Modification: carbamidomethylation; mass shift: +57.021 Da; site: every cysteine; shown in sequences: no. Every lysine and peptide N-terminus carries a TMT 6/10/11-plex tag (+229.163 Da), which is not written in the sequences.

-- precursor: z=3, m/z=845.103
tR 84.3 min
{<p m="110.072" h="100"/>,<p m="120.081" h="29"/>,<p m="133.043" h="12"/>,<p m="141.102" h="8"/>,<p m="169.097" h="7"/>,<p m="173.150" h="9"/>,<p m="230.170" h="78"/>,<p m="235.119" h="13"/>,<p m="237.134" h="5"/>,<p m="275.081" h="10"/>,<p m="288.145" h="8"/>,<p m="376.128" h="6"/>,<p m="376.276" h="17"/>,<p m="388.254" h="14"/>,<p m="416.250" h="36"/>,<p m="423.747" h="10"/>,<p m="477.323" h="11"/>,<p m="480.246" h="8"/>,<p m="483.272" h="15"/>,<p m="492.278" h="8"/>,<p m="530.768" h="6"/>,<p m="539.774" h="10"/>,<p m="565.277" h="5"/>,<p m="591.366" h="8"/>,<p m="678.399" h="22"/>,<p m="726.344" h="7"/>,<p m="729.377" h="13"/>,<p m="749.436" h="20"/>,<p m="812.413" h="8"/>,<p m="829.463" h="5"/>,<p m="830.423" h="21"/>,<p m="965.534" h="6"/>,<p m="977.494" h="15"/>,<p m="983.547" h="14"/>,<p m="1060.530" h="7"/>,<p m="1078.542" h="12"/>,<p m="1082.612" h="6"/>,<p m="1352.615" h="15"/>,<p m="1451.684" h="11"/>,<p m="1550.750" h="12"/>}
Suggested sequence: WPSETFTCNVVHPASNTK (99%)
PTMs: only the fixed ones
Calculated monoisotopic mass: 2532.2837 Da
Explained intensity: 91%
Observed mass: 2532.287 Da
Residues the ladder does not order: P2-E4, C8-N9
Fragment matches: y1 at 376.276, y2 at 477.323, y3 at 591.366, y4 at 678.399, y5 at 749.436, y6++ at 423.747, y7 at 983.547, y7++ at 492.278, y8 at 1082.612, b1 at 416.250, b4 at 729.377, b5 at 830.423, b6 at 977.494, b7 at 1078.542, b9 at 1352.615, b10 at 1451.684, b11 at 1550.750, y6-NH3 at 829.463, y7-H2O at 965.534, y7-H2O++ at 483.272, b5-H2O at 812.413, b7-H2O at 1060.530, a1 at 388.254, PA-CO internal at 141.102, PA internal at 169.097, HP internal at 235.119, VH internal at 237.134, CN internal at 275.081, TCN internal at 376.128, Imm-H at 110.072, Imm-F at 120.081, Imm-C(cam) at 133.043, whole tag at 230.170

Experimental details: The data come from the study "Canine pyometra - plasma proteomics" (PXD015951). The specimen is from Canis lupus familiaris. Experimental condition: material: blood plasma. The sample was digested using trypsin. Data acquired on Q Exactive Plus.